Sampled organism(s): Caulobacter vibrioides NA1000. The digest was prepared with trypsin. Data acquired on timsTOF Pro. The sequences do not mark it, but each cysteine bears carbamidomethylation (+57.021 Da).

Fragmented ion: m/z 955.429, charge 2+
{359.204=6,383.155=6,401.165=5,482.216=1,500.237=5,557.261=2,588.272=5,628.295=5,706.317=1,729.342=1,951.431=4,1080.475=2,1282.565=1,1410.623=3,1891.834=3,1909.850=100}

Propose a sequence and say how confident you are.
* (+42.01)-ADTAVGATTEPEHGGDPSR: 0.99

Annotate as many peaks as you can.
y3 359.204; b4-H2O 383.155; b4 401.165; b5 500.237; b6 557.261; y6 588.272; b7 628.295; b8 729.342; y9 951.431; y10 1080.475; y12 1282.565; y14 1410.623; parent 1909.850

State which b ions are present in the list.
b4, b5, b6, b7 and b8.

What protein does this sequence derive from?
Ubiquinol-cytochrome c reductase iron-sulfur subunit (CCNA_00505, A0A0H3C5K1), residues 2 to 20.

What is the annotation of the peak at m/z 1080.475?
m/z 1080.475: y10, the last 10 residues (EPEHGGDPSR), charge 1+.

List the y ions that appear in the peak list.
y3, y6, y9, y10, y12 and y14.